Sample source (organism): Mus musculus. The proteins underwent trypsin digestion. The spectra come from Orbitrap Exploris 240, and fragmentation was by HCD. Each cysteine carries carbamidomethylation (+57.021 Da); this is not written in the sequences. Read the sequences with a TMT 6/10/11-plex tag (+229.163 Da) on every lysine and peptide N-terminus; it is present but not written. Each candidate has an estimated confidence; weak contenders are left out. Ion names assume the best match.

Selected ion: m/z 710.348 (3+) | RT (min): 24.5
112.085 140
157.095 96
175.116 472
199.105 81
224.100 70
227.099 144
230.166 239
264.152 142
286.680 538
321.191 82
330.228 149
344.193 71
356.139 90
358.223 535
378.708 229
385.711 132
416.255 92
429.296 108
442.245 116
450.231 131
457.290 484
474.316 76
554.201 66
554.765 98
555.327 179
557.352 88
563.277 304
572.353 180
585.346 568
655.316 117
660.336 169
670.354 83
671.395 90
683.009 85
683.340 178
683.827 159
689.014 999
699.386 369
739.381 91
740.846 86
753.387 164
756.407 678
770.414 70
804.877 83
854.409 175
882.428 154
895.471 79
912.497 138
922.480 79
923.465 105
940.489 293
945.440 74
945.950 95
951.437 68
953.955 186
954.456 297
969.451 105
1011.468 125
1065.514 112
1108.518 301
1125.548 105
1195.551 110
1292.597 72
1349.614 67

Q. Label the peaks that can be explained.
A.
Imm-R-17: 112.085
y1: 175.116
internal-PE-28: 199.105
internal-PE: 227.099
intact tag: 230.166
y4^2: 286.680
a1: 330.228
y5^2: 344.193
internal-PEE: 356.139
b1: 358.223
a2: 429.296
y3-17: 442.245
b2: 457.290
y4-17: 555.327
a3: 557.352
y4: 572.353
b3: 585.346
y5-17: 670.354
a4: 671.395
p-64^3: 689.014
b4: 699.386
b5-17: 739.381
b5: 756.407
y6-64: 770.414
a7: 912.497
b7-18: 922.480
b7-17: 923.465
b7: 940.489
y7-18: 945.440
b15-17^2: 969.451
y9-64: 1125.548

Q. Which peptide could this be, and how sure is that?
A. QVQNGPSPEEM(+15.99)DIQRR
Reliability: very strong, 99%

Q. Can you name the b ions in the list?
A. b1, b2, b3, b4, b5 and b7.

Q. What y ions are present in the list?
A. y1, y4 and y5.